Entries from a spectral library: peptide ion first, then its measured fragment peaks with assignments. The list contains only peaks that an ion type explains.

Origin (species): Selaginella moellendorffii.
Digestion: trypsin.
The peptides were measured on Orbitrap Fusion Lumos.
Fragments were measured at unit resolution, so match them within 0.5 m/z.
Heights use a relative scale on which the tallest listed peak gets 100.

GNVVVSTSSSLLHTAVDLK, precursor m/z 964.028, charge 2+
> 1669.2;35.0 <b17 isotope>
> 1668.2;82.6 <b17>
> 1558.2;49.8 <y15>
> 1553.2;35.8 <b16>
> 1460.2;38.1 <y14 isotope>
> 1459.1;100.0 <y14>
> 1383.0;25.5 <b14>
> 1373.1;24.1 <y13 isotope>
> 1372.1;37.1 <y13>
> 1282.0;41.7 <b13>
> 1272.0;29.0 <y12 isotope>
> 1270.9;68.7 <y12>
> 1184.9;24.2 <y11 isotope>
> 1183.9;36.5 <y11>
> 1144.8;26.2 <b12>
> 1096.9;50.1 <y10>
> 1009.9;25.9 <y9>
> 896.8;56.7 <y8>
> 878.9;44.7 <y17++>
> 784.6;26.5 <y7 isotope>
> 783.6;60.7 <y7>
> 779.6;33.5 <y15++>
> 646.7;25.6 <y6>
How sure: firm